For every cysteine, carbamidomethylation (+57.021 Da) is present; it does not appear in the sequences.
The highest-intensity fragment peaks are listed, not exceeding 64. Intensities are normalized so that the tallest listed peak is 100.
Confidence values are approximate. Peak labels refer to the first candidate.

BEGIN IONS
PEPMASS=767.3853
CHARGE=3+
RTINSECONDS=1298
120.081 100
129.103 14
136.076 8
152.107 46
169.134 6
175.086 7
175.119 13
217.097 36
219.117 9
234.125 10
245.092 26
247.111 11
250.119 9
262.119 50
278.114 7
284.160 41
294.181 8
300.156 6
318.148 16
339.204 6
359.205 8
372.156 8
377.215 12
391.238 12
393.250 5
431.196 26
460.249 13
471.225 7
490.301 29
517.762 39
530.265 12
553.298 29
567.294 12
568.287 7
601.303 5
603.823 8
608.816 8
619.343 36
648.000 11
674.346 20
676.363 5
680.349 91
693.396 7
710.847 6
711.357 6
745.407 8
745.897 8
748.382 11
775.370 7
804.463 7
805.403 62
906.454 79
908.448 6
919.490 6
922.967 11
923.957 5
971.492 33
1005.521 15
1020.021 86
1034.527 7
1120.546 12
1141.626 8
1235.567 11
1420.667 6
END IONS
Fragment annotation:
120.081 → Imm-F
680.349 → y18^3+
1020.021 → y18^2+
906.454 → y8
805.403 → y7
262.119 → b2
619.343 → y5
971.492 → y17^2+
490.301 → y4
245.092 → b2-NH3
1005.521 → y9
175.119 → y1
377.215 → y3
1120.546 → y10
922.967 → y16^2+
748.382 → y6
648.000 → y17^3+
1235.567 → y11
234.125 → a2
294.181 → int PK(cr)
359.205 → y3-H2O
775.370 → y14^2+
710.847 → y13^2+
393.250 → int PK(cr)V
676.363 → int PPK(cr)VEG
Ranking:
1. FNPPK(cr)VEGKDDVTGEELTTR: 0.98
Modified residues: crotonylation on K5
Formula: C100H158N26O36
Residues the ladder does not order: F1-N2, K5-V6, G8-K9

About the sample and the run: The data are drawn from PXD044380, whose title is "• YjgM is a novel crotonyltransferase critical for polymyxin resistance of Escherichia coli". The sample analysed here came from Escherichia coli. The enzyme used for digestion was trypsin. Spectra from Q Exactive, fragmentation method HCD.